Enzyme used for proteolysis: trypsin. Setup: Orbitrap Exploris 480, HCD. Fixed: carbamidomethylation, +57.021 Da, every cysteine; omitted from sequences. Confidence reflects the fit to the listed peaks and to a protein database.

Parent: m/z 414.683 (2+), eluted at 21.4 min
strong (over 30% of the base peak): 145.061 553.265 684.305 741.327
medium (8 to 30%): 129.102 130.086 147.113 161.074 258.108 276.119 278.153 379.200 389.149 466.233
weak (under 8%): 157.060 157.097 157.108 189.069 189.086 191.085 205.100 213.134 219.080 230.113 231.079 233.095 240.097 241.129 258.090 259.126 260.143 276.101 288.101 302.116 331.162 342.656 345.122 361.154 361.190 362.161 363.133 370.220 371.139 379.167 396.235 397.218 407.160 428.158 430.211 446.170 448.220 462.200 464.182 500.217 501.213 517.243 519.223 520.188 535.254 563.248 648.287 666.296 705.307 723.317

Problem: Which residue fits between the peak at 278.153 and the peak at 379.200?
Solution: Gap of 101.047 observed, consistent with residue mass 101.048 for threonine (T).

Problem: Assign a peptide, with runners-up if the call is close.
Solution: SGMSSTMK (near certain, 99%)

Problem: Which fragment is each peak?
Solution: 147.113 (y1) | 278.153 (y2) | 379.200 (y3) | 466.233 (y4) | 553.265 (y5) | 684.305 (y6) | 342.656 (y6 2+) | 741.327 (y7) | 145.061 (b2) | 276.101 (b3) | 363.133 (b4) | 129.102 (y1-H2O) | 130.086 (y1-NH3) | 260.143 (y2-H2O) | 361.190 (y3-H2O) | 448.220 (y4-H2O) | 535.254 (y5-H2O) | 666.296 (y6-H2O) | 723.317 (y7-H2O) | 362.161 (y7-H2O 2+) | 258.090 (b3-H2O) | 345.122 (b4-H2O) | 161.074 (internal GM-CO) | 189.069 (internal GM) | 189.086 (internal ST) | 191.085 (internal MS-CO) | 205.100 (internal TM-CO) | 219.080 (internal MS) | 233.095 (internal TM) | 258.108 (internal SST-H2O) | 276.119 (internal SST) | 407.160 (internal MSST)

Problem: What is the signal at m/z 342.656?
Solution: m/z 342.656 is due to y6 2+, that is, the last 6 residues (MSSTMK), charge 2+.

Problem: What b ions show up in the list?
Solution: b2, b3 and b4.

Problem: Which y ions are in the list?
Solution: y1, y2, y3, y4, y5, y6 and y7.

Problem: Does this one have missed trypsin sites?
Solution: None present.